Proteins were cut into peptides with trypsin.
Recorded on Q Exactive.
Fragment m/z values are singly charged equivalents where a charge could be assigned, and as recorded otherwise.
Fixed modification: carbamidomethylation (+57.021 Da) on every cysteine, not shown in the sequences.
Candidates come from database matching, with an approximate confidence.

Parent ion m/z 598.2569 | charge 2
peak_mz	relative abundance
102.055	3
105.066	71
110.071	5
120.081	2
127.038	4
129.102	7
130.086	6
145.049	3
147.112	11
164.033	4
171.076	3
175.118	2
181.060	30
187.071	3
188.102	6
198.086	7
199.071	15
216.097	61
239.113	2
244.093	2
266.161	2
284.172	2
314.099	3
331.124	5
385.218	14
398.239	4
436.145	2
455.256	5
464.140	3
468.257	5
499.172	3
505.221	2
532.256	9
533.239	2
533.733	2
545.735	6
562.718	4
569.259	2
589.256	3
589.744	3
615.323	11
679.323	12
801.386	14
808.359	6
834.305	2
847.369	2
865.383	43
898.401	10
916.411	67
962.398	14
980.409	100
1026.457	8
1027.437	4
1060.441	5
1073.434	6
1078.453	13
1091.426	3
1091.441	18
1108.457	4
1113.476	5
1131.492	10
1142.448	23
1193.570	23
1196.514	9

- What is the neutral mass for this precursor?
  It is 1194.499 Da, since (m/z − 1.00728) × 2 gives that value.

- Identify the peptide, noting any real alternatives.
  SQN(deam)GEFM(ox)THK
Est. probability: 99%

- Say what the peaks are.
  147.112 [y(1)] | 284.172 [y(2)] | 385.218 [y(3)] | 532.256 [y(4)] | 679.323 [y(5)] | 808.359 [y(6)] | 865.383 [y(7)] | 980.409 [y(8)] | 216.097 [b(2)] | 331.124 [b(3)] | 129.102 [y(1)-H2O] | 130.086 [y(1)-NH3] | 266.161 [y(2)-H2O] | 468.257 [y(4)-CH4SO] | 615.323 [y(5)-CH4SO] | 801.386 [y(7)-CH4SO] | 847.369 [y(7)-H2O] | 916.411 [y(8)-CH4SO] | 962.398 [y(8)-H2O] | 1091.441 [y(9)-NH3] | 545.735 [y(9)-H2O(2+)] | 198.086 [b(2)-H2O] | 199.071 [b(2)-NH3] | 314.099 [b(3)-NH3] | 499.172 [b(5)-H2O] | 188.102 [a(2)] | 589.744 [p-NH3(2+)] | 187.071 [internal-GE] | 239.113 [internal-TH] | 244.093 [internal-QN(deam)] | 102.055 [imm(E)] | 110.071 [imm(H)] | 120.081 [imm(F)]

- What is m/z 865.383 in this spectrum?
  At m/z 865.383 the ion is y(7), which denotes the last 7 residues (GEFMTHK), charge 1+.

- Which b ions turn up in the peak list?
  b2 and b3.

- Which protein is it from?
  Caldesmon (CALD1, Q05682), residues 493 to 502.

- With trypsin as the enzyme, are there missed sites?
  No missed cleavages.